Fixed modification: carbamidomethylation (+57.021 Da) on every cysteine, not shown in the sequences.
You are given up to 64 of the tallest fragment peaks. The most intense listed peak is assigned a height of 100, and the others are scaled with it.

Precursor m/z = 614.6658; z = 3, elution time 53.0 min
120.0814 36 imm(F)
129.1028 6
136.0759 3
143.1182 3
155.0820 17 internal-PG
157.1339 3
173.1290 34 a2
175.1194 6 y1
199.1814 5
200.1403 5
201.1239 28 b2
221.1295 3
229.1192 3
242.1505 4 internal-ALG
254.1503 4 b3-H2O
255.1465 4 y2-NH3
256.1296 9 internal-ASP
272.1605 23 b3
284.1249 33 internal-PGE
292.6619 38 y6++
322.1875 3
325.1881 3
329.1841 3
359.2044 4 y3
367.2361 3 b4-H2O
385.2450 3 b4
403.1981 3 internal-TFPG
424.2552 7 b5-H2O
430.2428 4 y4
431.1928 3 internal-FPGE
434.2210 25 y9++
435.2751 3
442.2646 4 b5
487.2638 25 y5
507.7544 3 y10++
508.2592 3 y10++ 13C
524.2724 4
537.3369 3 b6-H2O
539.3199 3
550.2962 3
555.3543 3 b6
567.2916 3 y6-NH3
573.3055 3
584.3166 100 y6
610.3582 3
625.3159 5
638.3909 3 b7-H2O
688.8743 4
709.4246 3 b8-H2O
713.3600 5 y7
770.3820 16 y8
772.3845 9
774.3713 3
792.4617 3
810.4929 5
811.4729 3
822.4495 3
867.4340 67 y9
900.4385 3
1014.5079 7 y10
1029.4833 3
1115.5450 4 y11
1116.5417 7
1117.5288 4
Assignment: SLALGLTATFPGEPGASPR
Probability: 99%
Monoisotopic mass: 1840.9683 Da
Precursor mass error: +3.9 ppm
Backbone bonds with an ion: 15 of 18
Organism: Homo sapiens
Precursor neutral mass: 1840.976 Da

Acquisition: The biological source of the sample is Homo sapiens. Fragmentation was done with HCD.